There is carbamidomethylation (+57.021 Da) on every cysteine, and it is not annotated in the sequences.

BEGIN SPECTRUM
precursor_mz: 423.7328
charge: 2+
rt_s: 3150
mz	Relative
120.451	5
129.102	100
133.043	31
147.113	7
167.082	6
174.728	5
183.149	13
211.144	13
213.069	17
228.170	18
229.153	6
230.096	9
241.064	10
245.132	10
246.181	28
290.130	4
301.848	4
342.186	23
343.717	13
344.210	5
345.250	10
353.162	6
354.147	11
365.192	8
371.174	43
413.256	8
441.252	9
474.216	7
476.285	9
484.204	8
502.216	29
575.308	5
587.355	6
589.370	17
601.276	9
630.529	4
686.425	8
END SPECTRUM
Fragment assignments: 246.181 y(2) | 345.250 y(3) | 476.285 y(4) | 589.370 y(5) | 686.425 y(6) | 343.717 y(6)^2 | 371.174 b(3) | 502.216 b(4) | 601.276 b(5) | 365.192 b(6)^2 | 228.170 y(2)-18 | 229.153 y(2)-17 | 353.162 b(3)-18 | 484.204 b(4)-18 | 133.043 a(1) | 230.096 a(2) | 474.216 a(4) | 183.149 internal PL-28 | 211.144 internal PL | 245.132 internal LM | 342.186 internal PLM | 441.252 internal PLMV
Candidate: CPLMVKV [near certain, 99%]
Elemental formula: C37H67N9O9S2 | Monoisotopic mass: 845.4503 Da | Precursor mass error: +0.9 ppm | Matched intensity: 62% | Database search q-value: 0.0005 | Observed mass: 845.451 Da | Cleavage: one end was not made by the enzyme | Order taken from the database: none

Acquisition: Species of origin: Homo sapiens. The sample: material: L-PRF conditioned medium; extract: conditioned medium, 3 kDa ultrafiltration. Digestion: trypsin. The instrument in this experiment was LTQ Orbitrap Elite; ions were fragmented by HCD.